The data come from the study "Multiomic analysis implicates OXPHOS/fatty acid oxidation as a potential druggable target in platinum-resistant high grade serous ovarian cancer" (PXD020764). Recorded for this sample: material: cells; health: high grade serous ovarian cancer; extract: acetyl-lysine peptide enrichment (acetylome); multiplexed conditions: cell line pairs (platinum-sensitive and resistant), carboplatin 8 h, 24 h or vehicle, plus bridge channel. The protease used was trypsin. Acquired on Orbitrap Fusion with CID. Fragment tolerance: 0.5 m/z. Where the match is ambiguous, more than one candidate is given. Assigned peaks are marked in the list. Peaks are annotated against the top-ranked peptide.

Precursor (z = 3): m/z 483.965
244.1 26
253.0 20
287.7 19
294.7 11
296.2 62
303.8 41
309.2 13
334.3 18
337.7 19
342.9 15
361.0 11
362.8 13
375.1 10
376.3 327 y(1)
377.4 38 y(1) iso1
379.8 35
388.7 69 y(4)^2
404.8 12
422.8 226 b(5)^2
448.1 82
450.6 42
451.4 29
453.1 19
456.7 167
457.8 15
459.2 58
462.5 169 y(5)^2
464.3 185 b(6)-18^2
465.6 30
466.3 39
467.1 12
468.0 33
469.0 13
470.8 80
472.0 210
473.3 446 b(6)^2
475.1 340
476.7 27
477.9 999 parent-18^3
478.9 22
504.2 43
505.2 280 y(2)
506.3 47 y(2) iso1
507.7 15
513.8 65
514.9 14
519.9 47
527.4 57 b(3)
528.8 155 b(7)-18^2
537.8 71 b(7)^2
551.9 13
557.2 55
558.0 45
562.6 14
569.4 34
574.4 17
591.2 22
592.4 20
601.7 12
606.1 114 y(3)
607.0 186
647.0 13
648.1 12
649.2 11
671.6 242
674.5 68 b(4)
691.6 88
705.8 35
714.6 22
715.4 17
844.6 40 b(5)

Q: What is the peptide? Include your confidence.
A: (tmt)-LIAM(ox)K(ac)TEK(tmt), probability 99%

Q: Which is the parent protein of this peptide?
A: Nuclear receptor coactivator 2 (NCOA2, Q15596), residues 781 to 788.

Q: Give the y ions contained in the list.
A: y1, y2, y3, y4 and y5.